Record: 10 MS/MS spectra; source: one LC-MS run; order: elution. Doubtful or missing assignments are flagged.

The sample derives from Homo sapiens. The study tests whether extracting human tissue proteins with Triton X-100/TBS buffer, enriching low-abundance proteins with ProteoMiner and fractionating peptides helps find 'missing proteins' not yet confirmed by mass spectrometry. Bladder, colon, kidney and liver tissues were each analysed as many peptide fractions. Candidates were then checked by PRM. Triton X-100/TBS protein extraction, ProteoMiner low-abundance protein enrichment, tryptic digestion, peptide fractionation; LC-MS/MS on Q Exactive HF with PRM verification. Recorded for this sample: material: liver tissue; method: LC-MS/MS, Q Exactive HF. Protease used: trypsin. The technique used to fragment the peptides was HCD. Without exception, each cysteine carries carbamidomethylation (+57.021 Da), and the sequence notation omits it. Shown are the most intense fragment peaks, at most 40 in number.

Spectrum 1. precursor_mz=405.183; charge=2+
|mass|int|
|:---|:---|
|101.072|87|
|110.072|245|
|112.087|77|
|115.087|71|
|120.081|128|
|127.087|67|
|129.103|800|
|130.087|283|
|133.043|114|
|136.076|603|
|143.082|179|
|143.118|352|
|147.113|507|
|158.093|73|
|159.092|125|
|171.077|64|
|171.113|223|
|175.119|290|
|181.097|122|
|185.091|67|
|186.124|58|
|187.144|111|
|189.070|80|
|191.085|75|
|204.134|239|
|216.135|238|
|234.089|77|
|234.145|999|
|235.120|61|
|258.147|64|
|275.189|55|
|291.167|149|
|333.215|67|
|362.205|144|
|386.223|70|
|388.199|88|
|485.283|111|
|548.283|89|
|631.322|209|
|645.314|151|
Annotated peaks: 147.113 [y1 +K], 204.134 [y2 +G], 291.167 [y3 +S], 362.205 [y4 +A], 548.283 [y5 +W], 129.103 [y1-H2O], 130.087 [y1-NH3], 186.124 [y2-H2O], 631.322 [y6-H2O], 133.043 [a1], 234.089 [a2], 159.092 [imm W]
Best match: CTWASGK
Confidence: confident
Close rivals: none
Formula: C34H52N10O11S
Order not fixed by the main ion series: C1-T2

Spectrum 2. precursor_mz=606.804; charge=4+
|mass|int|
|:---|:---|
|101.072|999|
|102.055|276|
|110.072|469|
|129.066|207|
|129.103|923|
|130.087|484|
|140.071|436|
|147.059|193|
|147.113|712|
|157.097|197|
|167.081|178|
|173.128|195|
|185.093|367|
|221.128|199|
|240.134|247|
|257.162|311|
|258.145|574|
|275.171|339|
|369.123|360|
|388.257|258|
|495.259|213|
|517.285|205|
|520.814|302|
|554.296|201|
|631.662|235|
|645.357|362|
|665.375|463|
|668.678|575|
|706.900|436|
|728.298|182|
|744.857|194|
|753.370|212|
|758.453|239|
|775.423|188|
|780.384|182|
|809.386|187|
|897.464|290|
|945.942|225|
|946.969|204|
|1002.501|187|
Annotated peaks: 147.113 [y1 +K], 275.171 [y2 +Q], 388.257 [y3 +L], 645.357 [y5 +EQ], 758.453 [y6 +L], 706.900 [y12^2], 775.423 [y13^2 +H], 517.285 [y13^3], 897.464 [y15^2 +DE], 631.662 [y16^3 +V], 129.103 [y1-H2O], 130.087 [y1-NH3], 257.162 [y2-H2O], 258.145 [y2-NH3], 1002.501 [y17-NH3^2], 728.298 [b6-H2O], 945.942 [b16-H2O^2], 101.072 [imm Q], 102.055 [imm E], 110.072 [imm H]
Best match: [Carbamyl]-QTMQVDEHARPQTTLEQLQK
Confidence: probable
Close rivals: none
Formula: C100H166N32O36S
Order not fixed by the main ion series: Q1-Q4, D6-E7, A9-T14, E16-Q17

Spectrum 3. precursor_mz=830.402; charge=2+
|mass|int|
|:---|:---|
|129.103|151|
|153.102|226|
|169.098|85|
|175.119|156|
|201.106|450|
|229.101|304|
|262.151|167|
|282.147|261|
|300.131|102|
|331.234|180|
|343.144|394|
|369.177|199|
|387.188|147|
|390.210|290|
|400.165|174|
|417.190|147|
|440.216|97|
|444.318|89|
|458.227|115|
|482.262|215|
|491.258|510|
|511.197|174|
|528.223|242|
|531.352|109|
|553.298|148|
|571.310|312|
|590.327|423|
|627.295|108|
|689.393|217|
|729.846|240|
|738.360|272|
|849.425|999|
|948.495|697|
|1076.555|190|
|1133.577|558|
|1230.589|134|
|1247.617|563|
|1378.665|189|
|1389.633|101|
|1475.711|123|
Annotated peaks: 175.119 [y1 +R], 262.151 [y2 +S], 390.210 [y4 +GA], 491.258 [y5 +T], 590.327 [y6 +V], 689.393 [y7 +V], 849.425 [y8 +C], 948.495 [y9 +V], 1076.555 [y10 +Q], 1133.577 [y11 +G], 1247.617 [y12 +N], 1378.665 [y13 +M], 1475.711 [y14 +P], 738.360 [y14^2], 282.147 [b3 +[Acetyl]-AAP], 1230.589 [y12-NH3], 729.846 [y14-NH3^2], 169.098 [int. AP], 201.106 [int. PM-CO], 229.101 [int. PM], 300.131 [int. NGQ], 343.144 [int. PMN], 400.165 [int. PMNG], 528.223 [int. PMNGQ], 627.295 [int. PMNGQV]
Best match: [Acetyl]-AAPMNGQVCVVTGASR
Confidence: confident
Close rivals: none
Formula: C67H114N22O23S2
Order not fixed by the main ion series: A1-A2, G13-A14

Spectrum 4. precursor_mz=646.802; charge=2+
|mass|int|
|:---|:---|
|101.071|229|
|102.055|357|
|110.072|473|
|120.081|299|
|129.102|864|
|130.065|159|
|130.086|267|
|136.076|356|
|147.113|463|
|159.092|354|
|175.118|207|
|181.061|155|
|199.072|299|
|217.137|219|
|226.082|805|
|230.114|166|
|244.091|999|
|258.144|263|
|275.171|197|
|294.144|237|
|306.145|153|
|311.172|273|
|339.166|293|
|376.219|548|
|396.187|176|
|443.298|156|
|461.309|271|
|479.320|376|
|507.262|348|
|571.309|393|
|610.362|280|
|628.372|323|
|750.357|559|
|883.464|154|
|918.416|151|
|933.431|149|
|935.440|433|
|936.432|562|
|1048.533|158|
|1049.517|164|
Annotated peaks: 147.113 [y1 +K], 275.171 [y2 +Q], 376.219 [y3 +T], 507.262 [y4 +M], 750.357 [y6 +GW], 936.432 [y8 +GQ[Deamidated]], 1049.517 [y9 +L], 244.091 [b2 +EN], 129.102 [y1-H2O], 130.086 [y1-NH3], 258.144 [y2-NH3], 918.416 [y8-H2O], 226.082 [b2-H2O], 339.166 [b3-H2O], 396.187 [b4-H2O], 102.055 [a1], 230.114 [int. TQ], 101.071 [imm Q], 159.092 [imm W]
Best match: ENLGQ[Deamidated]GWMTQK
Confidence: probable
Close rivals: ENLGQGWMTQK with an M+1 precursor - unlikely
A deamidated peptide is hard to tell from a heavier isotope of the unmodified one.
Formula: C55H85N15O19S
Order not fixed by the main ion series: E1-N2, G4-Q5, G6-W7

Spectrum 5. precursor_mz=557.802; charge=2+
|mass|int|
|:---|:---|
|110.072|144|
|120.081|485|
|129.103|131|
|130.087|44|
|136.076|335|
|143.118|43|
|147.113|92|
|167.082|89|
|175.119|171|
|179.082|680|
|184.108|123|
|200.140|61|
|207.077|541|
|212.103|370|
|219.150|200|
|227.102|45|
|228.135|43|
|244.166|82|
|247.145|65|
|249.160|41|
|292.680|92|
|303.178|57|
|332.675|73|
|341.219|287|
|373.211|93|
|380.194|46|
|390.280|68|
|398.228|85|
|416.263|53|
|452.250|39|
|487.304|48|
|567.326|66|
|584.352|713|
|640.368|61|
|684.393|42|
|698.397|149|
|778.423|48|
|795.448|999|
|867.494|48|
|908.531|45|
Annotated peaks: 175.119 [y1 +R], 303.178 [y2 +Q], 416.263 [y3 +L], 487.304 [y4 +A], 584.352 [y5 +P], 292.680 [y5^2], 698.397 [y6 +N], 795.448 [y7 +P], 398.228 [y7^2], 908.531 [y8 +L], 207.077 [b1 +[Carbamyl]-Y], 567.326 [y5-NH3], 778.423 [y7-NH3], 179.082 [a1], 184.108 [int. PN-CO], 212.103 [int. PN], 380.194 [int. PNPA], 136.076 [imm Y]
Best match: [Carbamyl]-YLPNPALQR
Confidence: confident
Close rivals: none
Formula: C50H79N15O14
Order not fixed by the main ion series: none

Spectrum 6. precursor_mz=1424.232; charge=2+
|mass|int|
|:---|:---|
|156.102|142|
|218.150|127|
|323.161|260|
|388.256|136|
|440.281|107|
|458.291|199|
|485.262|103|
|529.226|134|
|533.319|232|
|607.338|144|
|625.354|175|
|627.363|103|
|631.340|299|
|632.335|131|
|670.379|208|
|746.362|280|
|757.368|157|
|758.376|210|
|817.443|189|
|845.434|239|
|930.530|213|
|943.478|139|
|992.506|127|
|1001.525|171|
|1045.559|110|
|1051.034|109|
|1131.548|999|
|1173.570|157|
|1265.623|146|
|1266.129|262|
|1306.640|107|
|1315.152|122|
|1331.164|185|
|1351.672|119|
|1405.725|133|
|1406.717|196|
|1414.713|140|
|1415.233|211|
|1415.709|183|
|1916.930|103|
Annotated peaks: 218.150 [y2 +AK], 388.256 [y4 +AV], 631.340 [y6 +EN], 746.362 [y7 +D], 845.434 [y8 +V], 1045.559 [y10 +TV], 1916.930 [y18], 1331.164 [y24^2], 533.319 [b5], 670.379 [b6 +H], 817.443 [b7 +F], 930.530 [b8 +L], 1001.525 [b18^2], 1051.034 [b19^2 +V], 1265.623 [b23^2], 1315.152 [b24^2 +V], 1405.725 [b13-H2O], 1406.717 [b13-NH3], 943.478 [b17-NH3^2], 992.506 [b18-H2O^2], 1306.640 [b24-NH3^2], 1414.713 [p-H2O^2], 1415.233 [p-NH3^2], 485.262 [int. PIHH], 1266.129 [b23^2 isotope]
Best match: GKPIHHFLGTSTFSQYTVVDENAVAK with an M+1 precursor
Confidence: probable
Close rivals: none
Formula: C129H196N34O39
Order not fixed by the main ion series: G1-K2, P3-H5, G9-Y16, T17-V18, E21-N22, A25-K26

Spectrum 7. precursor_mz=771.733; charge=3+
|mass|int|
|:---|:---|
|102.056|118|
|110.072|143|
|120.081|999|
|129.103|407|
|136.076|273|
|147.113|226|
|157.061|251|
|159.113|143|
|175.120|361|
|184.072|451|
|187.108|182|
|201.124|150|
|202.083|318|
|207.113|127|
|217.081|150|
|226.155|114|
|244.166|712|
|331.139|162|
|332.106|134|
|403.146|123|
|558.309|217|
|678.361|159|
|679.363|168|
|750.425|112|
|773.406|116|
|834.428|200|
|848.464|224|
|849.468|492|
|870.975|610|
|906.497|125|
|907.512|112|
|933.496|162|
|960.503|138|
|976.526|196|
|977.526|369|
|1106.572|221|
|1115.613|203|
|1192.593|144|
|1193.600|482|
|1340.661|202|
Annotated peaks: 147.113 [y1 +K], 244.166 [y2 +P], 834.428 [y8], 933.496 [y9 +V], 750.425 [y14^2], 870.975 [y17^2 +PGS], 906.497 [y18^2 +A], 187.108 [b2 +VS], 129.103 [y1-H2O], 226.155 [y2-H2O], 159.113 [a2], 403.146 [int. SQ[Deamidated]DA]
Best match: VSQ[Deamidated]DAAPGSPLDKLVSSTSDLPK
Confidence: likely
Close rivals: VSQDAAPGSPLDKLVSSTSDLPK with an M+1 precursor - unlikely
A deamidated peptide is hard to tell from a heavier isotope of the unmodified one.

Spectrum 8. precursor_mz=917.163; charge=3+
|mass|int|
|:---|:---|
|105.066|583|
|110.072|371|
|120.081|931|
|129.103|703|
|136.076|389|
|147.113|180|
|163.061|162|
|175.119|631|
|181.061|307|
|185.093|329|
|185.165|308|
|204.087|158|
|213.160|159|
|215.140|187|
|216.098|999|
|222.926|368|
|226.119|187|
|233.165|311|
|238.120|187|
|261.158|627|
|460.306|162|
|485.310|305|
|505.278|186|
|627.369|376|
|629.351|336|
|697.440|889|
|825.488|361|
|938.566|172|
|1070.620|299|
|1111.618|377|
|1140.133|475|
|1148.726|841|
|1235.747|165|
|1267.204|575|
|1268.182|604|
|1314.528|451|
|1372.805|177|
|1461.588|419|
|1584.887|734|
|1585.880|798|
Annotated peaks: 175.119 [y1 +R], 697.440 [y7], 825.488 [y8 +Q], 938.566 [y9 +L], 1148.726 [y11 +PL], 1235.747 [y12 +S], 1372.805 [y13 +H], 1584.887 [y15 +PD], 1111.618 [y21^2], 1140.133 [y22^2 +G], 216.098 [b2 +SQ], 226.119 [int. AGP], 110.072 [imm H], 1585.880 [y15 isotope]
Best match: SQPSAGPQLN[Deamidated]ALPDHSPLLQPGLAALR
Confidence: possible
Close rivals: SQPSAGPQ[Deamidated]LNALPDHSPLLQPGLAALR - unlikely
The peaks do not settle the modification site.

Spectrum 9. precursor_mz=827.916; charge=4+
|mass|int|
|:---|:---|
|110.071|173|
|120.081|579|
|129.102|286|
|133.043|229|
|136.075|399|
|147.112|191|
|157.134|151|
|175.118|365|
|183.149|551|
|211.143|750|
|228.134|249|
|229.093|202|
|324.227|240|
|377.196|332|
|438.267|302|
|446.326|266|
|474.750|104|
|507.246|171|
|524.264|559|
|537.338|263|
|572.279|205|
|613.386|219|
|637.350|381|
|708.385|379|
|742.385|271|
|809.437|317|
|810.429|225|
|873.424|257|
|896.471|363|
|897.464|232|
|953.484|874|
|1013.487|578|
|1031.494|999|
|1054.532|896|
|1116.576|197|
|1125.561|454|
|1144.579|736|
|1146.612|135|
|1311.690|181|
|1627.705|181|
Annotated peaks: 175.118 [y1 +R], 377.196 [y3 +MA], 524.264 [y4 +F], 637.350 [y5 +L], 708.385 [y6 +A], 809.437 [y7 +T], 896.471 [y8 +S], 953.484 [y9 +G], 1054.532 [y10 +T], 1125.561 [y11 +A], 572.279 [b5], 742.385 [b7 +LG], 873.424 [b8 +M], 1031.494 [b10 +TG], 1144.579 [b11 +I], 1013.487 [b10-H2O], 157.134 [a2], 1116.576 [a11], 183.149 [int. IP-CO], 211.143 [int. IP], 228.134 [int. IN], 229.093 [int. NN], 324.227 [int. IPI], 438.267 [int. PIIN], 537.338 [int. PIINV], 110.071 [imm H], 120.081 [imm F], 133.043 [imm C(cam)], 136.075 [imm Y]
Best match: AIYHSLGMTGIPIINVNNNCATGSTALFMAR with an M+1 precursor
Confidence: probable
Close rivals: none
Formula: C143H231N41O43S3
Order not fixed by the main ion series: A1-S5, L6-G7, T9-G10, P12-C20, M29-A30

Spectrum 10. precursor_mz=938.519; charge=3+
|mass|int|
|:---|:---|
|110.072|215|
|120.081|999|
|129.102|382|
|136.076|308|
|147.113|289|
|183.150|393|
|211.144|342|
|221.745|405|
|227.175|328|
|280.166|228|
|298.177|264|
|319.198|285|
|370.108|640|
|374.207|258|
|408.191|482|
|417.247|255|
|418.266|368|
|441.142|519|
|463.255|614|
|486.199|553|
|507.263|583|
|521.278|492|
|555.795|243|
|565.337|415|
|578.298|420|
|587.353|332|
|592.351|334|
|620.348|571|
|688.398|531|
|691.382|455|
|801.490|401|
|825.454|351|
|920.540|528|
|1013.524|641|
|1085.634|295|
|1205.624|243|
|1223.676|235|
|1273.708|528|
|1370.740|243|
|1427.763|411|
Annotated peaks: 147.113 [y1 +K], 417.247 [y5], 587.353 [y7 +GL], 688.398 [y8 +T], 801.490 [y9 +I], 1085.634 [y12 +GNL], 1273.708 [y14 +ST], 1013.524 [b8], 507.263 [b8^2], 555.795 [b9^2 +P], 1223.676 [b10 +L], 1370.740 [b11 +F], 1427.763 [b12 +G], 129.102 [y1-H2O], 120.081 [imm F]
Best match: [Acetyl]-ILESDRKEPLFGISTGNLITGLAAGAK
Confidence: likely
Close rivals: ILESDRK[Acetyl]EPLFGISTGNLITGLAAGAK - unlikely
The peaks do not settle the modification site.